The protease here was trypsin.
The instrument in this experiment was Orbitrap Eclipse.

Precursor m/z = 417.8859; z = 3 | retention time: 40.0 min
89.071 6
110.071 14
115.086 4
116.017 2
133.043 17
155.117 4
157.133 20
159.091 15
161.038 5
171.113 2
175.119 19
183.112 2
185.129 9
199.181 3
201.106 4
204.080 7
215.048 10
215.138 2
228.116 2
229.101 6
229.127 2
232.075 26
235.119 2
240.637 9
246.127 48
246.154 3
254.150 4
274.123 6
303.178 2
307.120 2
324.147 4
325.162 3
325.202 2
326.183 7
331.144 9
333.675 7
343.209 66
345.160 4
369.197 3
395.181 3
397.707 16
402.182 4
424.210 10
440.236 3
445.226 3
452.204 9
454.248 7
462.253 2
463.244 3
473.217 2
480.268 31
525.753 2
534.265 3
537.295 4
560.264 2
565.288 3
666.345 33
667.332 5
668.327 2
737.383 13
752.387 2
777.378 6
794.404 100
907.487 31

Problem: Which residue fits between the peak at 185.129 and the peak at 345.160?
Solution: Spacing 160.031 -> cysteine (C) with carbamidomethylation, residue mass 160.031.

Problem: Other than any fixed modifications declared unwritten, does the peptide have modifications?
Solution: Yep: carbamidomethylation on C3.

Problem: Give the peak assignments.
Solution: 110.07 -> imm H, 133.04 -> imm C(cam), 157.13 -> a2, 159.09 -> imm W, 171.11 -> internal IG, 175.12 -> y1, 185.13 -> b2, 204.08 -> internal AC[Carbamidomethyl]-CO, 229.13 -> y2-NH3, 232.08 -> internal AC[Carbamidomethyl], 235.12 -> internal HP, 240.64 -> y4++, 246.13 -> internal C[Carbamidomethyl]I-CO, 246.15 -> y2, 274.12 -> internal C[Carbamidomethyl]I, 324.15 -> internal WH, 325.16 -> y5-NH3++, 326.18 -> y3-NH3, 331.14 -> internal C[Carbamidomethyl]IG, 333.68 -> y5++, 343.21 -> y3, 345.16 -> b3, 369.20 -> y6++, 395.18 -> internal AWH, 397.71 -> y7++, 402.18 -> internal AC[Carbamidomethyl]IG, 440.24 -> b4-H2O, 452.20 -> internal GAWH, 454.25 -> y8++, 462.25 -> y4-H2O, 463.24 -> y4-NH3, 480.27 -> y4, 525.75 -> y9-NH3++, 534.27 -> y9++, 666.35 -> y5, 737.38 -> y6, 777.38 -> y7-NH3, 794.40 -> y7, 907.49 -> y8

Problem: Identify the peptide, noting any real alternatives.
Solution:
1. IAC[Carbamidomethyl]IGAWHPAR - confident, 99%

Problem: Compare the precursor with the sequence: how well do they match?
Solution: A theoretical m/z of 417.8854 puts the error at +1.3 ppm.

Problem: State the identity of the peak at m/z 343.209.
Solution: Identity of m/z 343.209: y3 - the last 3 residues (PAR), charge 1+.

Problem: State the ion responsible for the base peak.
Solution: m/z 794.404 = y7; the last 7 residues (GAWHPAR), charge 1+.